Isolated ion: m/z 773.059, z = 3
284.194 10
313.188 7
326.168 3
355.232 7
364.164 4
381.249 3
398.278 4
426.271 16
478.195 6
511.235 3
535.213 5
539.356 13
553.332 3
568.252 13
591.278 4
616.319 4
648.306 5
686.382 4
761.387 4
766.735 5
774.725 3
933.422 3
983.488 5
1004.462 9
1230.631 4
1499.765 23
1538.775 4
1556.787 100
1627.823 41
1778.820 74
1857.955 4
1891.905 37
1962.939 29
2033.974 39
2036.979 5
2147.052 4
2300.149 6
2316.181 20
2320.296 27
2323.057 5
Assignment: GLIAAIC(+47.98)AGPTALLAHEVGFGC(+57.02)K
Confidence: fairly high, 90%
Modified residues: trioxidation on C7 and carbamidomethylation on C22
Formula: C101H165N27O31S2
Theoretical neutral mass: 2316.1606 Da
Backbone bonds with an ion: 14 of 22
Source protein: Parkinson disease protein 7 homolog (Park7, Q99LX0)
Species: Mus musculus
Interpreted peaks:
284.194 10 b3
313.188 7 unknown
326.168 3 unknown
355.232 7 b4
364.164 4 y3
381.249 3 unknown
398.278 4 a5
426.271 16 b5
478.195 6 unknown
511.235 3 y4
535.213 5 unknown
539.356 13 b6
553.332 3 unknown
568.252 13 y5
591.278 4 unknown
616.319 4 unknown
648.306 5 unknown
686.382 4 unknown
761.387 4 b8
766.735 5 unknown
774.725 3 unknown
933.422 3 y8
983.488 5 unknown
1004.462 9 y9
1230.631 4 y11
1499.765 23 y14
1538.775 4 y15-H2O
1556.787 100 y15
1627.823 41 y16
1778.820 74 y17
1857.955 4 unknown
1891.905 37 y18
1962.939 29 y19
2033.974 39 y20
2036.979 5 unknown
2147.052 4 y21
2300.149 6 unknown
2316.181 20 unknown
2320.296 27 unknown
2323.057 5 unknown

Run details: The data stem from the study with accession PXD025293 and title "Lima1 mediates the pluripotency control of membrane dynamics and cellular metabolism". Sample: Mus musculus. The proteins had been digested by trypsin. Mass spectrometer used: timsTOF Pro. The software merged each recognised isotope cluster into one peak at charge 1.